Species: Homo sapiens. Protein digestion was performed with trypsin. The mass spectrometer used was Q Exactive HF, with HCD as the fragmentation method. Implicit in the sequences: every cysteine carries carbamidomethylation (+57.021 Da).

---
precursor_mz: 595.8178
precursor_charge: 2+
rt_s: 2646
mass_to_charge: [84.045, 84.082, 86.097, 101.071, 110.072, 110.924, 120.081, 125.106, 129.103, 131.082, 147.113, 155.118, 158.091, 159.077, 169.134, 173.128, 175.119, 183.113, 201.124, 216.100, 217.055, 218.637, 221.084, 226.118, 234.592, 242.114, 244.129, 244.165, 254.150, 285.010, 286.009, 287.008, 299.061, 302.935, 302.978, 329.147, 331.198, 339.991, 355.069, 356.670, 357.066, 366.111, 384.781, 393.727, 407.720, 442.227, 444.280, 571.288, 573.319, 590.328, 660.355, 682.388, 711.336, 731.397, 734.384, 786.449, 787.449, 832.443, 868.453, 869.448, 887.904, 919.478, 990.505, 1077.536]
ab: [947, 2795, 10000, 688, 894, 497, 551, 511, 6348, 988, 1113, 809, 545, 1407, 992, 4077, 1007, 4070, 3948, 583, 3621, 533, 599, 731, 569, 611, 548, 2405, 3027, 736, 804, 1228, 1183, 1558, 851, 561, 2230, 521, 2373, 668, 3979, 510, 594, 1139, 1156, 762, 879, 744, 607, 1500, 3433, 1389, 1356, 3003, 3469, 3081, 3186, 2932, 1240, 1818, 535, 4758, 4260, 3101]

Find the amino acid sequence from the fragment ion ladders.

With m/z 595.8178 and charge 2+, the precursor has a neutral mass of 1189.621 Da.

y ladder as read from the C-terminus, with water plus a proton (19.018) as the base:
y1 147.113: +128.095 = K
y2 244.165: +97.052 = P
y3 331.198: +87.033 = S
y4 444.280: +113.082 = L/I
y5 573.319: +129.039 = E
y6 660.355: +87.036 = S
y7 731.397: +71.042 = A
y8 832.443: +101.046 = T
y9 919.478: +87.035 = S
y10 990.505: +71.027 = A
y11 1077.536: +87.031 = S
MH+ exceeds the last y ion by 113.09, corresponding to L/I

Spectrum assigned to LSASTASELSPK (calc. 1189.619 Da). Telling L from I takes more than these masses.

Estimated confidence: confident
Peaks accounted for: 84.045 E-H2O immonium; 84.082 K-NH3 immonium; 86.097 L/I immonium; 129.103 y1-H2O; 131.082 internal SA-CO; 147.113 y1; 159.077 internal SA; 173.128 a2; 183.113 b2-H2O; 201.124 b2; 244.165 y2; 254.150 b3-H2O; 331.198 y3; 407.720 y8-H2O++; 442.227 b5-H2O; 444.280 y4; 573.319 y5; 660.355 y6; 731.397 y7; 832.443 y8; 919.478 y9; 990.505 y10; 1077.536 y11